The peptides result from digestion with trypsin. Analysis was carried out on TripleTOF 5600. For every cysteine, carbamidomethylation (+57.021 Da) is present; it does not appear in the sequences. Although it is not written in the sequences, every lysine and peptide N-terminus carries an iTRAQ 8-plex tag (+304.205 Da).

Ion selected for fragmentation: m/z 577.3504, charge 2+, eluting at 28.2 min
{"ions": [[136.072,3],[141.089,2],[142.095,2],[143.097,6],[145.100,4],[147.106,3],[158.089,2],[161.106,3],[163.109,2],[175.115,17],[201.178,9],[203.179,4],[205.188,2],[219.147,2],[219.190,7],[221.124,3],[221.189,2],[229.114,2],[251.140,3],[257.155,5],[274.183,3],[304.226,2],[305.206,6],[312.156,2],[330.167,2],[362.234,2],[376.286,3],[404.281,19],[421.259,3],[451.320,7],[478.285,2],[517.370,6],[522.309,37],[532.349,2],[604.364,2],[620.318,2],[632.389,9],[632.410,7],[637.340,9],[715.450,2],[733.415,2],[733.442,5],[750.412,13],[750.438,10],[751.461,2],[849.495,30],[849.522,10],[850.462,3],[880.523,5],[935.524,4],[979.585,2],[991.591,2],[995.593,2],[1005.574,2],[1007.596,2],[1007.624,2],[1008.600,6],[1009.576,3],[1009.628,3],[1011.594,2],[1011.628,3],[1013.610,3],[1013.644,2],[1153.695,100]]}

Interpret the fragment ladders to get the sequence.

The precursor ion (m/z 577.3504, charge 2+) has a neutral mass of 1152.686 Da.

y series read C-terminus first; origin at water plus a proton (19.018):
y2 274.183: +255.165 = tentatively R + V, order unknown
y3 421.259: +147.076 = F
y4 522.309: +101.050 = T
y5 637.340: +115.031 = D
y6 750.412: +113.072 = L/I
MH+ exceeds the last y ion by 403.28, corresponding to V with the terminal +304.21

b series (read from the N-terminus; start 1.007, a proton):
b1 404.281: +403.274 = V with the terminal +304.21
b2 517.370: +113.089 = L/I
b3 632.389: +115.019 = D
b4 733.442: +101.053 = T
b5 880.523: +147.081 = F
b6 979.585: +99.062 = V
Difference between MH+ less water and the last b ion: 156.10 = R

VLDTFVR is the matched peptide, and its calculated mass is 1152.681 Da. These steps cannot tell L from I.

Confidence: confident
Fragment ions: 274.183 (y2), 312.156 (int(LDT-H2O)), 330.167 (int(LDT)), 376.286 (a1), 404.281 (b1), 421.259 (y3), 517.370 (b2), 522.309 (y4), 620.318 (y5-NH3), 632.389 (b3), 637.340 (y5), 733.442 (b4), 750.412 (y6), 880.523 (b5), 979.585 (b6), 1153.695 (p)